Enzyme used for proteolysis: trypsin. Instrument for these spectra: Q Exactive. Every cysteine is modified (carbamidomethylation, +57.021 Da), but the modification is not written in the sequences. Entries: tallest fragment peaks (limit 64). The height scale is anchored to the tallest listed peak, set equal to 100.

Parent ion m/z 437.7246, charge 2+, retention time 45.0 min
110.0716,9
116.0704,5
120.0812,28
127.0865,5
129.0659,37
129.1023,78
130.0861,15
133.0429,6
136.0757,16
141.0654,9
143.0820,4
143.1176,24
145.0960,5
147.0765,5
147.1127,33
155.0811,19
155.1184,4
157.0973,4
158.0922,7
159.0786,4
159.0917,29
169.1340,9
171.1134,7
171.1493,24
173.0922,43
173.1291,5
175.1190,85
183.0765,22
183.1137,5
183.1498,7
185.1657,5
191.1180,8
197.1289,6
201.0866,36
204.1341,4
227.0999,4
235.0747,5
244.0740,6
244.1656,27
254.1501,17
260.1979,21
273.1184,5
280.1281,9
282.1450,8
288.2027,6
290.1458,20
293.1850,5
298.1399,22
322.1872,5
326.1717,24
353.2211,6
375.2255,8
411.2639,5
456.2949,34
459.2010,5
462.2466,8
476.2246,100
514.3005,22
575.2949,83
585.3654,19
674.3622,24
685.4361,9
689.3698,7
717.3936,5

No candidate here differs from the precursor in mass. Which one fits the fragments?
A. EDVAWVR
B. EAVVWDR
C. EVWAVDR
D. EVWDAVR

B, which is EAVVWDR.

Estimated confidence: 99%
Annotation: 143.1176 = int AV-CO; 158.0922 = y1-NH3; 159.0917 = immonium W; 171.1134 = int AV; 173.0922 = a2; 175.1190 = y1; 183.0765 = b2-H2O; 201.0866 = b2; 273.1184 = y2-NH3; 282.1450 = b3-H2O; 290.1458 = y2; 459.2010 = y3-NH3; 476.2246 = y3; 575.2949 = y4; 674.3622 = y5